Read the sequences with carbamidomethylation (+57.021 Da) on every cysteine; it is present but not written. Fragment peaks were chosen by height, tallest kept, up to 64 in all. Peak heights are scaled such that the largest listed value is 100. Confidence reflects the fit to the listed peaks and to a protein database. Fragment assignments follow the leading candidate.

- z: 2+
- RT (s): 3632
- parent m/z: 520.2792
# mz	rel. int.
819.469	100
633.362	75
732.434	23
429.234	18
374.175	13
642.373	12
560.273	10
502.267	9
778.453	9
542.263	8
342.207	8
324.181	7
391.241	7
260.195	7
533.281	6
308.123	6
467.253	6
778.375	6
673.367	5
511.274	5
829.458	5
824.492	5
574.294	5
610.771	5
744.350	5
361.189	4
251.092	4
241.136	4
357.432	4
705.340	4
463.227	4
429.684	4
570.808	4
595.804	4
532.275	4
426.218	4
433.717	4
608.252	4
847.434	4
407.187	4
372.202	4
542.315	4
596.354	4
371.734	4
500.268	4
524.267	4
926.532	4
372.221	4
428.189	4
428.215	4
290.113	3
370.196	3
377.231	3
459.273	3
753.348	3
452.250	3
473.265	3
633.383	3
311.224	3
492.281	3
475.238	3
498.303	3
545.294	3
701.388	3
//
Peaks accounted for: 819.469 -> y7, 633.362 -> y5, 732.434 -> y6, 429.234 -> int SVLE, 374.175 -> int LEM, 502.267 -> b5-H2O, 391.241 -> y3, 260.195 -> y2, 308.123 -> b3, 511.274 -> precursor-H2O++, 407.187 -> b4, 290.113 -> b3-H2O
Peptide call: GYSVLEMIK, 98%
Mods: none; Calculated monoisotopic mass: 1038.5420 Da; Mass error: +1.8 ppm; Explained intensity: 53%; Bonds covered: 5 of 8; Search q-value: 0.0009; Observed mass: 1038.544 Da

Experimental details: Species sampled: Adineta vaga. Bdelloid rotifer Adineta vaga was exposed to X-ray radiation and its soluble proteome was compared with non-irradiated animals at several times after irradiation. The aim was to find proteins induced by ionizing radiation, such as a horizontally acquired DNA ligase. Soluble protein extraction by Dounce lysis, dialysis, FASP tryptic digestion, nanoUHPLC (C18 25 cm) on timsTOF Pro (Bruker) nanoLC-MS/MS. Sample details: material: whole animal soluble protein extract. The proteins underwent trypsin digestion. The experiment used timsTOF Pro as its mass spectrometer.